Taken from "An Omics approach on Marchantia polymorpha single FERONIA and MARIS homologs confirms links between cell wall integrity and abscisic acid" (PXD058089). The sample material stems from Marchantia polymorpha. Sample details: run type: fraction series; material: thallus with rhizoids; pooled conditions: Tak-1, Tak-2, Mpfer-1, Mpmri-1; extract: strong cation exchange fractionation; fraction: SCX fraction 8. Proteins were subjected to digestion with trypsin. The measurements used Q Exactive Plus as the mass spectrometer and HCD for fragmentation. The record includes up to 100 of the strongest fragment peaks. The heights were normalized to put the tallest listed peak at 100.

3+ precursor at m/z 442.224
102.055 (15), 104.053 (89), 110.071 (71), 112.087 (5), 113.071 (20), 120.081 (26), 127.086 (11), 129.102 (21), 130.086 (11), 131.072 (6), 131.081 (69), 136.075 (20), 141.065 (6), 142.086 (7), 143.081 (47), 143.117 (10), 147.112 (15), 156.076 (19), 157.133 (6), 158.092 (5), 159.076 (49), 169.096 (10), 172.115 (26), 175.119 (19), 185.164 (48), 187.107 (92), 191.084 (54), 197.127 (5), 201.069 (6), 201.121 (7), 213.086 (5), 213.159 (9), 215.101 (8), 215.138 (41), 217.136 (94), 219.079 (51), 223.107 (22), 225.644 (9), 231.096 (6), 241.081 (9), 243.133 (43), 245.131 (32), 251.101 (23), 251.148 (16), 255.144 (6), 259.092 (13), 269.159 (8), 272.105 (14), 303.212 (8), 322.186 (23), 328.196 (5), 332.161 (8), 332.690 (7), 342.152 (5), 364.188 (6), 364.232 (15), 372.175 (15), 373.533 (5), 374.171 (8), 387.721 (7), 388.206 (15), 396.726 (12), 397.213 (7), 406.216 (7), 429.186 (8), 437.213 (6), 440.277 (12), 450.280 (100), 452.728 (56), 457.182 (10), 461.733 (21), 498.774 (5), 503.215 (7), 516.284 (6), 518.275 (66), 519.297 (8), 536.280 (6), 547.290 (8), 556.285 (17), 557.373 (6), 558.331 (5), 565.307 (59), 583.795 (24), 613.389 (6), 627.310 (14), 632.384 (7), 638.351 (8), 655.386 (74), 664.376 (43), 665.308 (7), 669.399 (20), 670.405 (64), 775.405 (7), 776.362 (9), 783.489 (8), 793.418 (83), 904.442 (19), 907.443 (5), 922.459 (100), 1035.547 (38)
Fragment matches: y_1 +K 147.112, y_2 +R 303.212, y_3 +F 450.280, y_3^2 225.644, y_4 +D 565.307, y_5 +V 664.376, y_5^2 332.690, y_6 +E 793.418, y_6^2 397.213, y_7 +E 922.459, y_7^2 461.733, y_8 +L 1035.547, y_8^2 518.275, y_9^2 +M 583.795, y_10^2 +S 627.310, b_2 +AS 159.076, y_1-H2O 129.102, y_1-NH3 130.086, y_6-H2O 775.405, y_6-H2O^2 388.206, y_7-H2O 904.442, y_7-H2O^2 452.728, b_2-H2O 141.065, b_3-H2O 272.105, a_2 131.081, int(VD-CO) 187.107, int(SM-CO) 191.084, int(SM-H2O) 201.069, int(VD) 215.101, int(LE-CO) 215.138, int(ML-CO) 217.136, int(SM) 219.079, int(EE-CO) 231.096, int(EE-H2O) 241.081, int(LE) 243.133, int(ML) 245.131, int(EE) 259.092, int(SML) 332.161, int(LEE) 372.175, int(MLE) 374.171, int(MLEE) 503.215, imm E 102.055, imm M 104.053, imm R-NH3 112.087, imm F 120.081
First choice: ASMLEEVDFRK
Confidence in the match: 99%
Molecular formula: C57H93N15O19S
Calculated mass: 1323.6493 Da
Bonds covered: 10 of 10
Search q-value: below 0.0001
Species: Marchantia polymorpha